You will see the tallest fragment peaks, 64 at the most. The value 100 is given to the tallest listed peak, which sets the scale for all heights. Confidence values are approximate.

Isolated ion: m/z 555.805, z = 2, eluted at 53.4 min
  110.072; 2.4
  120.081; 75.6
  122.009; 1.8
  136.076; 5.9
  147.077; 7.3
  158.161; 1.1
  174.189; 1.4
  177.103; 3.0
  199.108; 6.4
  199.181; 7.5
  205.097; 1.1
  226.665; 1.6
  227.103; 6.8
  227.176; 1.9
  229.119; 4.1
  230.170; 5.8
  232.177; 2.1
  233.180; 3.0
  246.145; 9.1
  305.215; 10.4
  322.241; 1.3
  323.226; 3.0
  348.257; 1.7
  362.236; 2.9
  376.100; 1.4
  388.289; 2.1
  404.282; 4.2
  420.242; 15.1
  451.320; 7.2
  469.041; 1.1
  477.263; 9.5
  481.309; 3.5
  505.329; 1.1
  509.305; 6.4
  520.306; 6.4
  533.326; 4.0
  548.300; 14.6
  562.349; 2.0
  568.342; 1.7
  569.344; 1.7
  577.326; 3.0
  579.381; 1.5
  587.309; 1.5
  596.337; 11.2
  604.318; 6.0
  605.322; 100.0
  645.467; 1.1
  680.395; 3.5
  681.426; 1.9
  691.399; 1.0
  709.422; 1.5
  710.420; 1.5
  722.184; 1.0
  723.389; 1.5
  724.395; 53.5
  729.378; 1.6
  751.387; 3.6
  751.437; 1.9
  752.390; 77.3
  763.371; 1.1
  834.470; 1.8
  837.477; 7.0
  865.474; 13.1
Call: [+304.2071]-DGAGFLIN [very strong]
Mods: a TMTpro tag on the N-terminus
Chemical formula: C44[13C]7H80N10[15N]2O15
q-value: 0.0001
Protein: Elongation factor 2 (EEF2, P13639)
Cleavage: one end was not made by the enzyme
Order not fixed by the main ion series: I7-N8
Fragment assignments:
* 120.081 = imm. F
* 177.103 = int GF-CO
* 199.181 = int LI-CO
* 205.097 = int GF
* 227.176 = int LI
* 229.119 = y2-NH3
* 246.145 = y2
* 305.215 = whole tag
* 420.242 = b1
* 477.263 = b2
* 520.306 = a3
* 548.300 = b3
* 577.326 = a4
* 587.309 = b4-H2O
* 605.322 = b4
* 724.395 = a5
* 752.390 = b5
* 837.477 = a6
* 865.474 = b6

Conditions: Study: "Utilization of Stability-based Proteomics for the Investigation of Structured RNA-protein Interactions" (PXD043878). This sample is of Homo sapiens origin. Conditions of this sample: strain: LNCaP; material: nuclear lysate. Digestion of the proteins employed trypsin. Run on Orbitrap Exploris 480, fragmented with HCD.